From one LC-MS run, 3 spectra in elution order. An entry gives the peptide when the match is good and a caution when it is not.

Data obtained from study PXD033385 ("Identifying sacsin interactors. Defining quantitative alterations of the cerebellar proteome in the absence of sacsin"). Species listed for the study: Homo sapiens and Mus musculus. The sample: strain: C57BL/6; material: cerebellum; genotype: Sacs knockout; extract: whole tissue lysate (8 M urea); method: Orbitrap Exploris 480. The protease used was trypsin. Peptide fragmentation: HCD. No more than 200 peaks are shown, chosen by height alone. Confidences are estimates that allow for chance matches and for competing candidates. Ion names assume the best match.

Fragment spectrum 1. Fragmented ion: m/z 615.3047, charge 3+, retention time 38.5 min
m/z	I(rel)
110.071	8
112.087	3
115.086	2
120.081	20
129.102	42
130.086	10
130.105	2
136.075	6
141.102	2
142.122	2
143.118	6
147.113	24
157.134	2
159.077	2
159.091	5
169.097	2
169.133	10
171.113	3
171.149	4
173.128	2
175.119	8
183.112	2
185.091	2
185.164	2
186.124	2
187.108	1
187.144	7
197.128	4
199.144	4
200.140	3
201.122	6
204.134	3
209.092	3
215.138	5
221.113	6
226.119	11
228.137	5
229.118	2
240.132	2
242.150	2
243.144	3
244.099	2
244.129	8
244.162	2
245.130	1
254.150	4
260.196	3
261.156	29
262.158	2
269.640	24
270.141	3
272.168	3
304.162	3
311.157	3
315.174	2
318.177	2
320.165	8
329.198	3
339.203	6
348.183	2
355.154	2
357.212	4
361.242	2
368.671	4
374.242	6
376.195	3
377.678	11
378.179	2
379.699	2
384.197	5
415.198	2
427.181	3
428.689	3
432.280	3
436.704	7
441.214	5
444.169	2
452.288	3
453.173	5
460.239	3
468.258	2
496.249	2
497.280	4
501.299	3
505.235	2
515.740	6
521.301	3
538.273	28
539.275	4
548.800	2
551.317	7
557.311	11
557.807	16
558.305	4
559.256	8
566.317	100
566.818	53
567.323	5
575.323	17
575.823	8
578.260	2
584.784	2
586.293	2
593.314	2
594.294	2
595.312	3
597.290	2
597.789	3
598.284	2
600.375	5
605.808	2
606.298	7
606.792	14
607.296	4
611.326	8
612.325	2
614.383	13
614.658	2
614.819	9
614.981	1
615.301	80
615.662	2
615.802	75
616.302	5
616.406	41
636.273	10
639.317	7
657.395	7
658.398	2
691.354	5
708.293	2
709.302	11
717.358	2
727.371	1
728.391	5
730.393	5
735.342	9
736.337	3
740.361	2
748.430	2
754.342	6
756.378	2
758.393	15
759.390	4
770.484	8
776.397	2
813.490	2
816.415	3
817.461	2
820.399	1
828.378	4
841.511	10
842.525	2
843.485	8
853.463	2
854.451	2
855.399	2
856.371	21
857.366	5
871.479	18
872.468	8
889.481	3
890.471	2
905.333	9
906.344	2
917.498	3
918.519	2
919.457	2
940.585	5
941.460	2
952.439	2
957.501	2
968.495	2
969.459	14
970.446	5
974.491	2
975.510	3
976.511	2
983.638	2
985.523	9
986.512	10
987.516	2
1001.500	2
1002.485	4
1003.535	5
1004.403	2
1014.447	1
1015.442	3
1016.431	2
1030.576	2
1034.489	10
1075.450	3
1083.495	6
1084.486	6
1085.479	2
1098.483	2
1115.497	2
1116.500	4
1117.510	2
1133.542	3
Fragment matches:
y1 +R: 175.119
y2 +E: 304.162
y3 +H: 441.214
y3++: 221.113
y4 +P: 538.273
y4++: 269.640
y5 +T: 639.317
y5++: 320.165
b3++ +LMR: 201.122
b8: 974.491
y5-H2O++: 311.157
Imm-H: 110.071
Imm-R-NH3: 112.087
Imm-Y: 136.075
y4++ M+1: 270.141
y4 M+1: 539.275
Ranking:
1. LMRYHSVSTETPHER at M+1, probability 35%
2. anything else, probability 65%

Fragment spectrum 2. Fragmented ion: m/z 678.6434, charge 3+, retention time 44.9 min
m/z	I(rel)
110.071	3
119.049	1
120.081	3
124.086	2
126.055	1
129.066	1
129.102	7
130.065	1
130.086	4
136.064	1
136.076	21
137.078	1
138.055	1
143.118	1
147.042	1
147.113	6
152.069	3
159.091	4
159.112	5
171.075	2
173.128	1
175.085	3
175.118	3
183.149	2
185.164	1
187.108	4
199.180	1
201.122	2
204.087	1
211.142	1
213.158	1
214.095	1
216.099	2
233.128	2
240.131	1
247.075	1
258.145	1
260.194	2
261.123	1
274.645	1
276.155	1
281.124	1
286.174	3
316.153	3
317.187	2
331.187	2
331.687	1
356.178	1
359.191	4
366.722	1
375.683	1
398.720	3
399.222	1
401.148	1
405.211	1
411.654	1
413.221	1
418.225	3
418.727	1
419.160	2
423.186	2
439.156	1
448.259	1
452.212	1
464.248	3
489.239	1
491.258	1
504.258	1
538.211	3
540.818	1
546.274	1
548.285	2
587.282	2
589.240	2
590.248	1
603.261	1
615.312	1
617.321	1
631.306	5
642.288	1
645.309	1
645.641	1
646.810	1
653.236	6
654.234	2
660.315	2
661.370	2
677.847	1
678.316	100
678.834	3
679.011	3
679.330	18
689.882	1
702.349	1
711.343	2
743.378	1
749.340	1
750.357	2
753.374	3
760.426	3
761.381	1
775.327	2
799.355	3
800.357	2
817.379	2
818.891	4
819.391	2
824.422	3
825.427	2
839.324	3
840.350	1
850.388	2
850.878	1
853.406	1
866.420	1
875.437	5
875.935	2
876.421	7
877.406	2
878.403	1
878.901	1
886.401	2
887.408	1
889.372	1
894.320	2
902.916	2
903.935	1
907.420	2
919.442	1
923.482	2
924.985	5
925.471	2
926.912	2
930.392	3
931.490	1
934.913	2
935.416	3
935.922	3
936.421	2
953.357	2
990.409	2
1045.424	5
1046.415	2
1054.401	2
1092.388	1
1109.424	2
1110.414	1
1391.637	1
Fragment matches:
y1 +R: 175.118
y3 +TE: 405.211
y5 +PE: 631.306
y5++: 316.153
y6 +A: 702.349
y7 +D[Dehydrated]: 799.355
y8 +M: 930.392
y9 +D: 1045.424
y13++: 775.327
b6: 761.381
b7 +D: 876.421
b2-NH3: 211.142
b6-H2O: 743.378
Imm-F: 120.081
y7 M+1: 800.357
Ranking:
1. KVQEEFDIDMD[Dehydrated]APETER, probability 90%

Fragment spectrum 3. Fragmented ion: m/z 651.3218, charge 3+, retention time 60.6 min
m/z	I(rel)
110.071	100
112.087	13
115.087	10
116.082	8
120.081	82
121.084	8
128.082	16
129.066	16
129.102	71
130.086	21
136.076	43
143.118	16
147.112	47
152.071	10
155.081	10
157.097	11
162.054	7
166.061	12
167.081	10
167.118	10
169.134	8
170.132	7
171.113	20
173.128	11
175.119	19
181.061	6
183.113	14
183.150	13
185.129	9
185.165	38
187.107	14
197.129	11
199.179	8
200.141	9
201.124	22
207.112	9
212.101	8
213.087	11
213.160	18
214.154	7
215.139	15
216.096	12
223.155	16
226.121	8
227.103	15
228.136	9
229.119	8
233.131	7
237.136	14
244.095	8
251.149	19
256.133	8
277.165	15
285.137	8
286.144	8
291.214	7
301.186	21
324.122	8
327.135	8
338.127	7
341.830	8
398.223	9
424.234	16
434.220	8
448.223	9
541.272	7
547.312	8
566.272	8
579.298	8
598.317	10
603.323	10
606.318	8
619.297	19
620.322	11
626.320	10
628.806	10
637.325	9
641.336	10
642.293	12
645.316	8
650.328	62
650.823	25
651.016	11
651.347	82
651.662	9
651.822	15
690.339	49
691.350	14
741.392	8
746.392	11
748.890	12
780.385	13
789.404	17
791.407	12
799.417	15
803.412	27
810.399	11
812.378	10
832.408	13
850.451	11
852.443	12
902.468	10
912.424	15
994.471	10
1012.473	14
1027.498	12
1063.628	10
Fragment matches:
y1 +R: 175.119
y5: 619.297
y6 +A: 690.339
y7 +I: 803.412
y9 +SH: 1027.498
y11++ +AL: 606.318
y13++ +WV: 748.890
y14++ +T: 799.417
b7: 812.378
b9 +LS: 1012.473
b15++: 832.408
y16-H2O++: 902.468
b9-H2O: 994.471
b10-H2O++: 566.272
a3: 327.135
parent-H2O+++: 645.316
Imm-H: 110.071
Imm-R-NH3: 112.087
Ranking:
1. [Carbamyl]-SSHTWVALSHIAGLC[Carbamidomethyl]NR, probability 70%
2. anything else, probability 30%